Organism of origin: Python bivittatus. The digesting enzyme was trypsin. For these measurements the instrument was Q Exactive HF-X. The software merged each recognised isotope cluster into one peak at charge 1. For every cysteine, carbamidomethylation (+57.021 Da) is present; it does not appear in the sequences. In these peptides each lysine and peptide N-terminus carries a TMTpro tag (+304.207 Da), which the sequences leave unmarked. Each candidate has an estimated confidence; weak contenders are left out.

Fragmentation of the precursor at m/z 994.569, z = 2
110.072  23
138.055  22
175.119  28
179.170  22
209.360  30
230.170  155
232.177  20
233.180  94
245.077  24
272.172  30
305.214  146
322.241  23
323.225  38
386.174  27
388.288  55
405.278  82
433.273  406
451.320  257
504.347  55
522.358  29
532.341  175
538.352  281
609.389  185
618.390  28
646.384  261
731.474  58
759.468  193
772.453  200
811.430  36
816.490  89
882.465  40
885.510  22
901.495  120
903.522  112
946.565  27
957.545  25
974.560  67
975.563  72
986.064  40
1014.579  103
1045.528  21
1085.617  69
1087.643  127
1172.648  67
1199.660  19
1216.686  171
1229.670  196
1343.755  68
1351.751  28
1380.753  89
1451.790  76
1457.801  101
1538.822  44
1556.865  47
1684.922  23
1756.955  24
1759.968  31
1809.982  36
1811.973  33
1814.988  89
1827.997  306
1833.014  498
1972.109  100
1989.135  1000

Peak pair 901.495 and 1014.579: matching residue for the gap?
A gap of 113.084 fits leucine or isoleucine (L/I), residue mass 113.084.

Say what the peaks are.
- 305.214: tag ion
- 405.278: a1
- 433.273: b1
- 451.320: y1
- 504.347: a2
- 532.341: b2
- 538.352: y2
- 609.389: y3
- 618.390: a3
- 646.384: b3
- 731.474: a4
- 759.468: b4
- 772.453: y4
- 816.490: b5
- 885.510: b6-H2O
- 901.495: y5
- 903.522: b6
- 946.565: a7
- 974.560: b7
- 975.563: b7 iso1
- 986.064: p-NH3^2
- 1014.579: y6
- 1085.617: y7
- 1087.643: b8
- 1172.648: y8
- 1199.660: b9-NH3
- 1216.686: b9
- 1229.670: y9

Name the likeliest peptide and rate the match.
QVNLGSALEYASK (0.99)

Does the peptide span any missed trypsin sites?
Missed sites: 0.

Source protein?
Collagen alpha-3(VI) chain isoform X1 (COL6A3, A0A9F5IM57), residues 1103 to 1115.

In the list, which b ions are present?
b1, b2, b3, b4, b5, b6, b7, b8 and b9.